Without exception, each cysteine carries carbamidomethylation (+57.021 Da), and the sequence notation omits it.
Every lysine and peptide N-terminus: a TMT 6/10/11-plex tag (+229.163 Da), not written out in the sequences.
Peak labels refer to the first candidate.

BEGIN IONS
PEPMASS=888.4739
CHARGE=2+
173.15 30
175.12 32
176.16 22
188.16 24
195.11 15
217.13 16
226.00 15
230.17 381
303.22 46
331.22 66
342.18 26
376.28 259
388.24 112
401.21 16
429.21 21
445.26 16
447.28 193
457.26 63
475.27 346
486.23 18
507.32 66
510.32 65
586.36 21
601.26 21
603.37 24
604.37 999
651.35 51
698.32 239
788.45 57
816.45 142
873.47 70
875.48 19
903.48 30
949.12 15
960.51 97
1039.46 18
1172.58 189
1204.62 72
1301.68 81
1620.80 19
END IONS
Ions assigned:
y1 +K	376.28
y2 +M	507.32
y3 +P	604.37
y6 +GPD	873.47
y9 +PFS	1204.62
y10 +P	1301.68
y10(2+)	651.35
b1 +T	331.22
b2 +G	388.24
b3 +S	475.27
b6 +PPF	816.45
b7 +S	903.48
b8 +G	960.51
b10 +PD	1172.58
y3-H2O	586.36
b3-H2O	457.26
a1	303.22
a3	447.28
a6	788.45
a7	875.48
internal-PP	195.11
internal-PPF	342.18
internal-SPPF	429.21
internal-PPFSG	486.23
internal-PFSGPD	601.26
cleaved tag	230.17
Peptide matches:
* TGSPPFSGPDPMK [99%]
Modifications: only the fixed ones
Theoretical neutral mass: 1774.9330 Da
Mass error: +0.2 ppm
Matched intensity: 86%
Cleavages seen: 10 of 12
Taxon: Homo sapiens

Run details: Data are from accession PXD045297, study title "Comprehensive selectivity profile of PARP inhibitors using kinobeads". The biological material was derived from Homo sapiens. Conditions of this sample: material: lysate mix of HEK293, K-562, HepG2 cells and placenta; method: kinobeads pull-down, TMT labelled. Enzyme: trypsin.